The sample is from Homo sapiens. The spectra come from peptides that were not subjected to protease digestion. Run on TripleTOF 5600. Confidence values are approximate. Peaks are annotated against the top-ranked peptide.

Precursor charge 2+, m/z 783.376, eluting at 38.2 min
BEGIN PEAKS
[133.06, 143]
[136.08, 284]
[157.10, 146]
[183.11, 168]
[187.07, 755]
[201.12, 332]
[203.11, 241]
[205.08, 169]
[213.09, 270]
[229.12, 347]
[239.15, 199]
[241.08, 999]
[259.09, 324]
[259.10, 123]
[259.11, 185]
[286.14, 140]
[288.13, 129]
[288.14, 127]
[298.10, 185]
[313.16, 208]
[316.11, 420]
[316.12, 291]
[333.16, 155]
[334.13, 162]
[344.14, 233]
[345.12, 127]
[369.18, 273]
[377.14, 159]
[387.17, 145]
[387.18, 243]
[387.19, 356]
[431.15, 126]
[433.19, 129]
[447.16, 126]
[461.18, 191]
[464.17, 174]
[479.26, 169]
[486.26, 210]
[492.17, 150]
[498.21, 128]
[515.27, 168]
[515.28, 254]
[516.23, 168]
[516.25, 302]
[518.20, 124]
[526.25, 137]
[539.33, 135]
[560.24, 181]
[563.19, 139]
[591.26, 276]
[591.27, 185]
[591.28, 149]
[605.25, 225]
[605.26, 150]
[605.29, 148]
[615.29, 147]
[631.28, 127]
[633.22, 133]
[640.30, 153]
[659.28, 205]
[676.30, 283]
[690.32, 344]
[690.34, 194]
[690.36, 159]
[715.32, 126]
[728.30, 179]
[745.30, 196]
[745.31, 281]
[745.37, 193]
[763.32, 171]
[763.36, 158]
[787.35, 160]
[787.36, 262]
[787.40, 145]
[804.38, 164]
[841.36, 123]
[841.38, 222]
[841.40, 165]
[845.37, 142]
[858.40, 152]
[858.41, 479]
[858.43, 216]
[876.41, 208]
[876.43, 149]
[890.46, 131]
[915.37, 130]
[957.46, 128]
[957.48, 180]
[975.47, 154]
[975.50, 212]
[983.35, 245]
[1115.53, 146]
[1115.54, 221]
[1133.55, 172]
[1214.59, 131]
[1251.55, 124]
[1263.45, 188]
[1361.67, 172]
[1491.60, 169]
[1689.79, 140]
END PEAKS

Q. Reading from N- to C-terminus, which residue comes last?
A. Glycine [G].

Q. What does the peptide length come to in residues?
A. 15 residues in total.

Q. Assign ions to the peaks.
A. y2 at 205.08 | y3 at 334.13 | y4 at 433.19 | y6 at 591.26 | y7 at 690.32 | y9 at 890.46 | b2 at 229.12 | b3 at 344.14 | b5 at 605.25 | b6 at 676.30 | b7 at 763.32 | b8 at 876.41 | b9 at 975.47 | b11 at 1133.55 | b13 at 1361.67 | y2-H2O at 187.07 | y3-H2O at 316.11 | b6-NH3 at 659.28 | b7-H2O at 745.31 | b8-H2O at 858.40 | b9-H2O at 957.46 | b11-H2O at 1115.54 | b12-H2O at 1214.59 | a2 at 201.12 | internal GVE at 286.14 | internal NFA at 333.16 | internal DNF at 377.14 | internal TGVE at 387.18 | internal DDNF at 492.17

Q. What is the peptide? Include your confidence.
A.
#1 LDDNFASIVTGVEEG	firm

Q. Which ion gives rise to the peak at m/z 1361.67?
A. Peak m/z 1361.67 -> b13: the first 13 residues (LDDNFASIVTGVE), charge 1+.